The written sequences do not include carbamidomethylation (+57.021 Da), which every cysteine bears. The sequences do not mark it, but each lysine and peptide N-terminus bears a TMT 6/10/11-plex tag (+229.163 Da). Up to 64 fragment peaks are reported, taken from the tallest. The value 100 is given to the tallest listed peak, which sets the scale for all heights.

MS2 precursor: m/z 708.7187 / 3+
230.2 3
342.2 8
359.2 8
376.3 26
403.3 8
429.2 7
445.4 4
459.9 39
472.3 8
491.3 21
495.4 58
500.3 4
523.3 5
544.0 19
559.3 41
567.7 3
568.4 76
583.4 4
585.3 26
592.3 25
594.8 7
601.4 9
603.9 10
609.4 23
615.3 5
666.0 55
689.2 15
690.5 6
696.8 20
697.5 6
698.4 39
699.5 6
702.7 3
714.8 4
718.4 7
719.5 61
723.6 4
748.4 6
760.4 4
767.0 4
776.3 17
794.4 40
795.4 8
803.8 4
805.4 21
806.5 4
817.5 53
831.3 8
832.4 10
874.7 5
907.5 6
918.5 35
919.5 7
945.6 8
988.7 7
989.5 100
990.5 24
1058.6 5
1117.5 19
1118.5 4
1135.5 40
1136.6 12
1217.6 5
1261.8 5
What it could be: {"GNSIFGLAPMLSDTDK": "99%"}
PTMs: only the fixed ones; Elemental formula: C88[13C]8H156N20[15N]2O29S; Calculated mass: 2123.1338 Da; Precursor mass error: +0.2 ppm; Share of listed intensity explained: 74%; Backbone bonds with an ion: 11 of 15; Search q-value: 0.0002; Protein match: Alkaline phosphatase, tissue-nonspecific isozyme (ALPL, P05186); Precursor neutral mass: 2123.134 Da; Stretches of unproven order: G1-I4, S12-D13
Fragment matches:
359.2,y1-NH3
376.3,y1
403.3,b6++
459.9,b7++
491.3,y2
495.4,b8++
544.0,b9++
559.3,y8-H2O++
568.4,y8++
583.4,b4-H2O
592.3,y3
594.8,y9-H2O++
601.4,b4
603.9,y9++
609.4,b10++
666.0,b11++
689.2,y11++ or y4-H2O
748.4,b5
767.0,b13++
776.3,y5-H2O
794.4,y5
795.4,y5 13C
805.4,b6
806.5,b6 13C
817.5,b14++
907.5,y6
918.5,b7
989.5,b8
990.5,b8 13C
1117.5,y8-H2O
1135.5,y8
1136.6,y8 13C
1217.6,b10

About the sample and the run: Species sampled: Homo sapiens. Enzyme used for proteolysis: trypsin. Fragment spectra were generated by CID and measured on Orbitrap Fusion. Fragment masses are of low resolution, good to about 0.5 m/z.